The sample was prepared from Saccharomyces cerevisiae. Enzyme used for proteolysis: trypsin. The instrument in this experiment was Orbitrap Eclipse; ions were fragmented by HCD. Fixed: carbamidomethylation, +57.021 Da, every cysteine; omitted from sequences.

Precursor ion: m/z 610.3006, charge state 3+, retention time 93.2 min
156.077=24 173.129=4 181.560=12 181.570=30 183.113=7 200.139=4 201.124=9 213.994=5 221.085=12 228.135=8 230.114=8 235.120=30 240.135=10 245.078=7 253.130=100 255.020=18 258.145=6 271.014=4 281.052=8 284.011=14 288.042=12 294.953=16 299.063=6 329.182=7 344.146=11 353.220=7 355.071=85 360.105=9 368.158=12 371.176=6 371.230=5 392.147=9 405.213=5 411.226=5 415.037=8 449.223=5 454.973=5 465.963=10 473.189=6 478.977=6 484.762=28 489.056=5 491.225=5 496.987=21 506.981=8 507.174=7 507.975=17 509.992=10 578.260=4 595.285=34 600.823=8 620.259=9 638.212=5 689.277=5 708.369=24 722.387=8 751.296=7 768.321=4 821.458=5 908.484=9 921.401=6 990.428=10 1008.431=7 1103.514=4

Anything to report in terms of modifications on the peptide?
Yes, namely acetylation on K7.

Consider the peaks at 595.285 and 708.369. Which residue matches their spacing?
The spacing of 113.084 matches leucine or isoleucine (L/I), whose residue mass is 113.084.

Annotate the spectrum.
y1 +H at 156.08 | y2 +P at 253.13 | y3 +D at 368.16 | y5 +NI at 595.29 | y6 +L at 708.37 | y7 +L at 821.46 | y7++ at 411.23 | y8 +S at 908.48 | b3 +LDD at 344.15 | b4 +E at 473.19 | b5 +F at 620.26 | b6 +M at 751.30 | b7 +K[Acetyl] at 921.40 | b8 +S at 1008.43 | y2-H2O at 235.12 | y5-NH3 at 578.26 | b8-H2O at 990.43 | b9-H2O at 1103.51 | a2 at 201.12 | internal K[Acetyl]SL-H2O at 353.22 | internal DDE at 360.11 | internal K[Acetyl]SL at 371.23 | internal DEF at 392.15 | internal FMK[Acetyl] at 449.22 | internal DDEF at 507.17

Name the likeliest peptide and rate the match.
LDDEFMK[Acetyl]SLLNIDPH (prob. 0.99)